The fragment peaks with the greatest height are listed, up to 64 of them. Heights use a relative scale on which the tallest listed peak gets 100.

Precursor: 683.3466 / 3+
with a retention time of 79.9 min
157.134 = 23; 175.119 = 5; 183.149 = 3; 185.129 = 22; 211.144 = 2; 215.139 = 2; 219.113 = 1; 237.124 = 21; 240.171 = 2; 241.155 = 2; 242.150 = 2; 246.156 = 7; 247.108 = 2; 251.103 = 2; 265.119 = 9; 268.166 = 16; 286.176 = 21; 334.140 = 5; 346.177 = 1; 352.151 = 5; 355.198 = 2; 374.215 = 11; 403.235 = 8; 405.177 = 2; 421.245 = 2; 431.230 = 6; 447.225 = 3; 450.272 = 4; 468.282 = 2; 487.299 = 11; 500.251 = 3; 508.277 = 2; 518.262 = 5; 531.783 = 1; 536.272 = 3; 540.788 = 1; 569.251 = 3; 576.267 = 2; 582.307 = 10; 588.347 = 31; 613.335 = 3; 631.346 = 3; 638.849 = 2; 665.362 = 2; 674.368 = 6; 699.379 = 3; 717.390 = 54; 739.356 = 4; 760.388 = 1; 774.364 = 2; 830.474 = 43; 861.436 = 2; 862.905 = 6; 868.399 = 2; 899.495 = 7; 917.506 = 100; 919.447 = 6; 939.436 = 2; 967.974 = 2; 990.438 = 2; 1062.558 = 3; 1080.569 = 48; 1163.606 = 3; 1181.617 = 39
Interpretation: LPLGGSRDEIAAEGIAC(+57.02)YR
How sure: 0.90
Other contenders: none
PTMs: carbamidomethylation on C17 | Formula: C87H142N26O29S | Calculated mass: 2047.0157 Da | Precursor error: +1.1 ppm | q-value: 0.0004 | Precursor neutral mass: 2047.018 Da
Ions assigned: 175.119 (y1), 183.149 (a2), 211.144 (b2), 569.251 (y4), 582.307 (b12-17^2), 739.356 (y6), 862.905 (y16^2), 868.399 (y7), 919.447 (y17^2), 939.436 (y8), 967.974 (y18^2), 1163.606 (b12-17)
Looks chimeric with: ALTYSLETLQAR, 2+, precursor 683.37. Ions: 185.129 (b2), 246.156 (y2), 286.176 (b3), 374.215 (y3), 487.299 (y4), 536.272 (b5), 588.347 (y5), 717.390 (y6), 830.474 (y7), 917.506 (y8), 1080.569 (y9), 1181.617 (y10)

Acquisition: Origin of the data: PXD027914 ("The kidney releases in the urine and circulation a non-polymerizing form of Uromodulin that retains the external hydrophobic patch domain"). The sample: organism: Homo sapiens; method: Orbitrap Fusion Lumos, trypsin digest, EThcD. Protease: trypsin. Precursor fragmentation: HCD.